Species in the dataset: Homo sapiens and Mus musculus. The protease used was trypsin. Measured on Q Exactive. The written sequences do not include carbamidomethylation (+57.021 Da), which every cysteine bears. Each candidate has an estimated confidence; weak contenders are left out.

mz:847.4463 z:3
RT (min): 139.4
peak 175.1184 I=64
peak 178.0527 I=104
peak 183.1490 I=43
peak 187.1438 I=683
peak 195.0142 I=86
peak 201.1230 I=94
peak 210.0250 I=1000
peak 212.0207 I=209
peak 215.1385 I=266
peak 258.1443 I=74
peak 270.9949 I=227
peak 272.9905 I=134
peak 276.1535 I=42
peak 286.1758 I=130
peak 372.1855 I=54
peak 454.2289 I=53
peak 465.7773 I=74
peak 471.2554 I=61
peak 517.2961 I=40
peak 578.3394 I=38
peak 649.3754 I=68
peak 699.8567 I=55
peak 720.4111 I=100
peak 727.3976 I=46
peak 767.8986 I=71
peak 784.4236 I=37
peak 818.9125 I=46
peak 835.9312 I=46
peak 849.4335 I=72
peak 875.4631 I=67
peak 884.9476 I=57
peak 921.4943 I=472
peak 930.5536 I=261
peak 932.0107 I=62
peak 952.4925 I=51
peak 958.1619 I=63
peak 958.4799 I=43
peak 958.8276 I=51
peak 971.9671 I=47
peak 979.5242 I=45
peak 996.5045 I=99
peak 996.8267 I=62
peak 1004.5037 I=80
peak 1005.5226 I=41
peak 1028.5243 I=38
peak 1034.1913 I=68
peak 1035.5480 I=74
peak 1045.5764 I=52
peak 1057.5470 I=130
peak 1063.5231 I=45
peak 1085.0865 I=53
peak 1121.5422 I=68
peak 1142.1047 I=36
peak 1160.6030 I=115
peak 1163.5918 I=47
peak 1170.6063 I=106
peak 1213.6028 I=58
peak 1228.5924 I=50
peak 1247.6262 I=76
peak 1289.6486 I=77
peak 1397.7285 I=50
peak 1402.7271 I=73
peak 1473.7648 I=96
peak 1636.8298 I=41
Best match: SLGNVLDPRDIISGVEMQVLQEK - 90%
Mods: none
Elemental formula: C109H186N30O37S
Monoisotopic mass: 2539.3316 Da
Matched intensity: 23%
Backbone bonds with an ion: 11 of 22
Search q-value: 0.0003
Protein's organism: Homo sapiens
Precursor neutral mass: 2539.317 Da
Order taken from the database: S1-L2, L6-D7, P8-I12, G14-V15, M17-V19, L20-Q21, E22-K23
Labelled peaks: 201.1230 [b2], 258.1443 [b3], 276.1535 [y2], 372.1855 [b4], 454.2289 [b5-NH3], 471.2554 [b5], 517.2961 [y4], 727.3976 [y6-NH3], 875.4631 [y7], 921.4943 [y16++], 1004.5037 [y8], 1035.5480 [y18++], 1085.0865 [y19++], 1142.1047 [y20++], 1160.6030 [y10], 1163.5918 [b11-NH3], 1170.6063 [y21++], 1247.6262 [y11]